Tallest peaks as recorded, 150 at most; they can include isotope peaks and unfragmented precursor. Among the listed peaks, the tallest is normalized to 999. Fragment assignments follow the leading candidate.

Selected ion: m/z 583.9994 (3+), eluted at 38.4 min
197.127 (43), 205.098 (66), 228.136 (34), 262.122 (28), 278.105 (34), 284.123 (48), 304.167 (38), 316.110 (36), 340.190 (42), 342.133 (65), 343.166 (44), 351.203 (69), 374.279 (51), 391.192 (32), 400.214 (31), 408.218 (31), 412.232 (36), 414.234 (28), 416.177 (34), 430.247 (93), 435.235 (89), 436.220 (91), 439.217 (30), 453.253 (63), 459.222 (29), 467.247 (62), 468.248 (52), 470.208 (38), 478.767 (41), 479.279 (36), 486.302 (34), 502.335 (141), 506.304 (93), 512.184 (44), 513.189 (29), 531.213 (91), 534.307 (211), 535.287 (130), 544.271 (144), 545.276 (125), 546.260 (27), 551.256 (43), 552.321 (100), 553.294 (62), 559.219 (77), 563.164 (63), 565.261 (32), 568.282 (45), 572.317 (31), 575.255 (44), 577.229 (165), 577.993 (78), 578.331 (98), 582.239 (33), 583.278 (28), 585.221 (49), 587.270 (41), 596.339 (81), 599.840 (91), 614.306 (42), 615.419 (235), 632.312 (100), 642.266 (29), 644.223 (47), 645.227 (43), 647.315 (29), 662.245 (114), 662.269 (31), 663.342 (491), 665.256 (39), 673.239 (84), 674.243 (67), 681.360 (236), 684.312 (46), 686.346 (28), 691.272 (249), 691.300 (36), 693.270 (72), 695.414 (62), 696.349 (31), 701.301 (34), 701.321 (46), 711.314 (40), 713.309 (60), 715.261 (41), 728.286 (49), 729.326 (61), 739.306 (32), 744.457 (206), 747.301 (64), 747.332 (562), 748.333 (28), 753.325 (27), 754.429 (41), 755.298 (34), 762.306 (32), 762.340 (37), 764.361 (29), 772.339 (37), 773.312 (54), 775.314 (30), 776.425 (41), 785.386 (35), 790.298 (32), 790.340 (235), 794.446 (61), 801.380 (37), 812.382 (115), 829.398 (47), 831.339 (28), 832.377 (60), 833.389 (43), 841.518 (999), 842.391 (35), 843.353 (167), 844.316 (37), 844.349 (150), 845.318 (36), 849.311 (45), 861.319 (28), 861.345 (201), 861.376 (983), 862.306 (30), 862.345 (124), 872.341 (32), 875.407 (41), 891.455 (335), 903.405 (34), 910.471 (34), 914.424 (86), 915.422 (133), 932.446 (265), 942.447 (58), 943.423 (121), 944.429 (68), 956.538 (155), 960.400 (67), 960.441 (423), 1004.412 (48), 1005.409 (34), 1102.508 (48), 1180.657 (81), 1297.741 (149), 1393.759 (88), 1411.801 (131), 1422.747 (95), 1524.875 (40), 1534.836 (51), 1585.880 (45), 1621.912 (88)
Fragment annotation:
mz,ion
374.279,y3
502.335,y4
615.419,y5
744.457,y6
841.518,y7
956.538,y8
478.767,y8(2+)
599.840,y10(2+)
1297.741,y11
1411.801,y12
1524.875,y13
1621.912,y14
453.253,b4
552.321,b5
681.360,b6
794.446,b7
1180.657,y10-H2O
1393.759,y12-H2O
754.429,y13-NH3(2+)
435.235,b4-H2O
436.220,b4-NH3
534.307,b5-H2O
535.287,b5-NH3
663.342,b6-H2O
776.425,b7-H2O
891.455,b8-H2O
1585.880,b14-H2O
577.993,precursor-H2O(3+)
578.331,precursor-NH3(3+)
340.190,PEI internal
342.133,DPE internal
343.166,NVE internal
468.248,PEIQ internal
596.339,PEIQK internal
695.414,PEIQKV internal
Best match: QPLNVEIDPEIQKVK
Confidence: 99%
Formula: C78H132N20O25 | Monoisotopic mass: 1748.9672 Da | Precursor error: +5.2 ppm | Bond coverage: 12 of 14 | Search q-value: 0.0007 | Taxon: Homo sapiens | Precursor neutral mass: 1748.976 Da | Peptide ends: one end was not made by the enzyme | Residues the ladder does not order: K13-K15

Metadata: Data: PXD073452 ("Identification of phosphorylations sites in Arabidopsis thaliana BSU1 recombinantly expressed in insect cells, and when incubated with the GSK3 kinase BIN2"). The biological source of the sample is Arabidopsis thaliana. Recombinant proteins run on SDS-PAGE, Coomassie-stained bands excised and digested with trypsin or chymotrypsin; nano-LC C18 reversed-phase separation with data-dependent MS/MS on a timsTOF Pro (PASEF) or Orbitrap Fusion (HCD, ion trap MS2). Peptides were produced with chymotrypsin as the protease.